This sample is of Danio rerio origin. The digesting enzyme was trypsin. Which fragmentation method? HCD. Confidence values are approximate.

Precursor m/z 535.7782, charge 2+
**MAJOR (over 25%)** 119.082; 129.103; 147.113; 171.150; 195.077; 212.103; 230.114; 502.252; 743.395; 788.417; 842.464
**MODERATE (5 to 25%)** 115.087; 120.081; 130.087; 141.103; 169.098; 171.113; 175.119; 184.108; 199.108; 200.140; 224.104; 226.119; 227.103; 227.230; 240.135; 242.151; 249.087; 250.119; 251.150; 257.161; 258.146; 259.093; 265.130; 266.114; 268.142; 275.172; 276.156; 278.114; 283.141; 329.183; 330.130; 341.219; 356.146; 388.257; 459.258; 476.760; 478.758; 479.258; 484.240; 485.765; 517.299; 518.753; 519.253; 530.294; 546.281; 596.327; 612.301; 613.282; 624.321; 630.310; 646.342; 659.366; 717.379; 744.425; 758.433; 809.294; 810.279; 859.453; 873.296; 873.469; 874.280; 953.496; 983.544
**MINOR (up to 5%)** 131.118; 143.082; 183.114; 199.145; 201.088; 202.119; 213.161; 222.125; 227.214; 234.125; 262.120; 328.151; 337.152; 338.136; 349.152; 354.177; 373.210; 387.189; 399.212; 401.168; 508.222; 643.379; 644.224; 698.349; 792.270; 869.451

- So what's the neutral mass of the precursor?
  1069.542 Da; that is (m/z − 1.00728) times 2.

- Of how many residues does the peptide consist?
  10 amino acid residues.

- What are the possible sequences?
  NPAAAEELQK
Confidence in the match: very strong
Alternative assignments: none close

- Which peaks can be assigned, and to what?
  129.103,y1-H2O
130.087,y1-NH3
147.113,y1
184.108,a2
195.077,b2-NH3
212.103,b2
240.135,int(PAA)
257.161,y2-H2O
258.146,y2-NH3
265.130,b3-H2O
266.114,b3-NH3
275.172,y2
283.141,b3
330.130,int(AEE)
337.152,b4-NH3
354.177,b4
388.257,y3
401.168,int(AAEE)
478.758,y9 2+
479.258,y9 2+ iso1
517.299,y4
646.342,y5
717.379,y6
788.417,y7
859.453,y8

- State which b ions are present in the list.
  b2, b3 and b4.